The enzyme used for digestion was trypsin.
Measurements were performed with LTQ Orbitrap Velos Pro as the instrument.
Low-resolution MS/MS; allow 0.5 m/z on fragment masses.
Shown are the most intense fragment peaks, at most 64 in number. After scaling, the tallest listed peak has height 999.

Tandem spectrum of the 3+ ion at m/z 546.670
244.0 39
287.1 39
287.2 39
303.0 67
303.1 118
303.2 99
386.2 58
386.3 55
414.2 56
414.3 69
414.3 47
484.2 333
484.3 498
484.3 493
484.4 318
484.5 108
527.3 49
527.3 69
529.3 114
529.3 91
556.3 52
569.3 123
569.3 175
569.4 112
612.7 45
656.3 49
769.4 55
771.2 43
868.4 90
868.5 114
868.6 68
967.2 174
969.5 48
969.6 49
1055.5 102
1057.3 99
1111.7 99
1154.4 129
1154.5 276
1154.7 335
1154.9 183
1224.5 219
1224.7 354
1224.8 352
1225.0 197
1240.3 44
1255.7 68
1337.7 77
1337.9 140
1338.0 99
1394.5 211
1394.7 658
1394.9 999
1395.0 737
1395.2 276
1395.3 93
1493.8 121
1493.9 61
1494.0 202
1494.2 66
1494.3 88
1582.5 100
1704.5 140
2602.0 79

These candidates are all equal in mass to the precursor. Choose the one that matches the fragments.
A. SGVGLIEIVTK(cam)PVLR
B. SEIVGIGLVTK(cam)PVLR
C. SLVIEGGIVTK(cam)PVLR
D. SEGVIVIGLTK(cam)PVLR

Best fit: A

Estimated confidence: high, 90%
Peak labels:
484.3 → y4
1111.7 → y9
556.3 → y9^2
1224.7 → y10
612.7 → y10^2
1337.9 → y11
1394.9 → y12
1494.0 → y13
244.0 → b3
414.3 → b5
527.3 → b6
656.3 → b7
769.4 → b8
868.5 → b9
969.6 → b10
1154.7 → b11
569.3 → b11-18^2 or b11-17^2